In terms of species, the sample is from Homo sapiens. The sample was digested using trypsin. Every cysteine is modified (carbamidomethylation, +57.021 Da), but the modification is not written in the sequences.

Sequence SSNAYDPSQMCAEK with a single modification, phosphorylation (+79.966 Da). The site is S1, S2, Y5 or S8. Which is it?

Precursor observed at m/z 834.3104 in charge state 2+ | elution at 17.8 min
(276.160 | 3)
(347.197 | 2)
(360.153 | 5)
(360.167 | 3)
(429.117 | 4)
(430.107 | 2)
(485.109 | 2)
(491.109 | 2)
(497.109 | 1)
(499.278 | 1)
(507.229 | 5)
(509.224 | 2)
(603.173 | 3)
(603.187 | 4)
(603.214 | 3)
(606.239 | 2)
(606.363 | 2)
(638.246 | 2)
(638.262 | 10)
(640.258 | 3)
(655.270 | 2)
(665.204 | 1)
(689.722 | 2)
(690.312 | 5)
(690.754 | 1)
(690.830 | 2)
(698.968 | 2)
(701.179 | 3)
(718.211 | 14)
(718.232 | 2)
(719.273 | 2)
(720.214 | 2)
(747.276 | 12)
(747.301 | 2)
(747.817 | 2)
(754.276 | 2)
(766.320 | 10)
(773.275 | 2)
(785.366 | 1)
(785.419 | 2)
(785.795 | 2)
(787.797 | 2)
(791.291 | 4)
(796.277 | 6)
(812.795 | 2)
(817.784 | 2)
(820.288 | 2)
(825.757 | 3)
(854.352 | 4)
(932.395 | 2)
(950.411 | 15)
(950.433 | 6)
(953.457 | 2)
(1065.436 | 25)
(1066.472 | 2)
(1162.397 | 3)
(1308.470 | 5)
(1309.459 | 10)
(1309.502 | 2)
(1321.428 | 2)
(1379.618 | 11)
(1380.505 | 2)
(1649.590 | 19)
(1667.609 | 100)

Ion evidence (b4 at 360.153, y12^2 at 747.276 and y10 at 1308.470) fits Y5, not S2. Agreement with b6 at 718.211, y8 at 950.411 and y9 at 1065.436 is found for Y5 but not for S8. Checked against b4 at 360.153, y12^2 at 747.276 and y10 at 1308.470: Y5 fits, no fit for S1. Position of the modification: Y5. Written out: SSNAY[+79.9663]DPSQMCAEK.

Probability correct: 99%
Peak identities: y2 276.160, y3 347.197, b4 360.153, internal NAY[+79.9663] 429.117, y4 507.229, b5 603.187, y5 638.262, b6-17 701.179, b6 718.211, y12^2 747.276, y6 766.320, y8-18 932.395, y8 950.411, y9 1065.436, y10 1308.470, b11 1321.428, precursor 1667.609